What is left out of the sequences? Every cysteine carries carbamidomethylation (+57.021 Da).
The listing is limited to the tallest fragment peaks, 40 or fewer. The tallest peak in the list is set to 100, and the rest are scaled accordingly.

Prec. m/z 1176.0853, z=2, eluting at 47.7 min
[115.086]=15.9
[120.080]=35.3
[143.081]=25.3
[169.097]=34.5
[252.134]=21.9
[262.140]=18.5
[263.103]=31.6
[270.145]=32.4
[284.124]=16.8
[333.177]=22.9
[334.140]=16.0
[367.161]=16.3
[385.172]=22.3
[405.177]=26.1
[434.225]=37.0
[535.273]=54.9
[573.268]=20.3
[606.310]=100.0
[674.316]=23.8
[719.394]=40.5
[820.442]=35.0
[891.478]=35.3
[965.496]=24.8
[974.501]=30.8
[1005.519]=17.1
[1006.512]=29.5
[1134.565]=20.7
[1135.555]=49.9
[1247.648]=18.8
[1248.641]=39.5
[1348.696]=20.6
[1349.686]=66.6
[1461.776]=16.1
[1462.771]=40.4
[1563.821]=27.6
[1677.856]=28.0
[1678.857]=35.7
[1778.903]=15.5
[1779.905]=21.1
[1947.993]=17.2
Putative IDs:
1. AAFDPATNTLTLEN[Deamidated]ATIATTADK - 90%
Formula: C101H163N25O39
Monoisotopic mass: 2350.1540 Da
Precursor error: +0.9 ppm
Intensity explained: 87%
Cleavages seen: 18 of 22
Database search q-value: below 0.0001
Marked peaks:
- 115.086: a2
- 120.080: imm(F)
- 143.081: b2
- 169.097: internal PA
- 252.134: internal PAT-H2O
- 262.140: y2
- 263.103: internal FD
- 270.145: internal PAT
- 284.124: internal DPA
- 333.177: y3
- 334.140: internal AFD
- 385.172: internal DPAT
- 405.177: b4
- 434.225: y4
- 535.273: y5
- 573.268: b6
- 606.310: y6
- 674.316: b7
- 719.394: y7
- 820.442: y8
- 891.478: y9
- 965.496: y19-NH3²⁺
- 1006.512: y10
- 1135.555: y11
- 1248.641: y12
- 1349.686: y13
- 1462.771: y14
- 1563.821: y15
- 1677.856: y16
- 1678.857: y16 M+1
- 1778.903: y17
- 1779.905: y17 M+1

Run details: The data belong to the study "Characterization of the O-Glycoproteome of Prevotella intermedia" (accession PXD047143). The sample comes from Prevotella intermedia ATCC 25611 = DSM 20706. The sample: strain: ATCC 25611. Proteolysis: trypsin. Instrument = Orbitrap Fusion Lumos.